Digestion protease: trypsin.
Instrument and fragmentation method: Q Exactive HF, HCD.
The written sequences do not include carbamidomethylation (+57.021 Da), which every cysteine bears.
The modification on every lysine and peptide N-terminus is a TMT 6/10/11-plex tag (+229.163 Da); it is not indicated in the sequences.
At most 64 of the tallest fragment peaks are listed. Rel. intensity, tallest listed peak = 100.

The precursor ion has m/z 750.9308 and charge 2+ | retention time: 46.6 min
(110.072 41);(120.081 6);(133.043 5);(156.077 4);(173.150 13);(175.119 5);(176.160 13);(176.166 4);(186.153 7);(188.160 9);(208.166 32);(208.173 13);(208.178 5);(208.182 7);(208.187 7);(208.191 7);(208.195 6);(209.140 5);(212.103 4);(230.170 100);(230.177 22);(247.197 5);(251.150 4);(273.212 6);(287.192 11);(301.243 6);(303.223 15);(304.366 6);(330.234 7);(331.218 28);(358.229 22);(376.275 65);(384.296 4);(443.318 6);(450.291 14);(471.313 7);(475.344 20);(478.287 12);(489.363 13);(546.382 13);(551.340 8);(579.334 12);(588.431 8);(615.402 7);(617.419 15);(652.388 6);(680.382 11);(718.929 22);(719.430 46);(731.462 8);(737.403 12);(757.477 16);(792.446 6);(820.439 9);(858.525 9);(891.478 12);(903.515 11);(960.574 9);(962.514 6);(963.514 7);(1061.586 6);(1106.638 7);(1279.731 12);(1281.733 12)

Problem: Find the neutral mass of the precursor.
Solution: Multiplying (m/z − 1.00728) by 2 gives a neutral mass of 1499.847 Da.

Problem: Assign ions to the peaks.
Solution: 376.275 = y1 | 475.344 = y2 | 546.382 = y3 | 617.419 = y4 | 331.218 = b1 | 478.287 = b2 | 579.334 = b3 | 680.382 = b4 | 737.403 = b5 | 757.477 = y6-CH4SO | 858.525 = y7-CH4SO | 1106.638 = y9-CH4SO | 820.439 = b6-CH4SO | 891.478 = b7-CH4SO | 962.514 = b8-CH4SO | 1061.586 = b9-CH4SO | 303.223 = a1 | 450.291 = a2 | 551.340 = a3 | 652.388 = a4 | 718.929 = parent-CH4SO²⁺ | 120.081 = imm. F | 230.170 = tag ion | 963.514 = b8-CH4SO 13C

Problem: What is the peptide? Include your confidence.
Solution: TFTTGM(ox)AAVK [0.99]

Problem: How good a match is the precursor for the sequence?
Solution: With a calculated m/z of 750.9284, the error comes to +3.1 ppm.

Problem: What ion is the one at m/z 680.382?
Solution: The ion b4 accounts for m/z 680.382: the first 4 residues (TFTT), charge 1+.

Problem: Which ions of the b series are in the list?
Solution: b1, b2, b3, b4 and b5.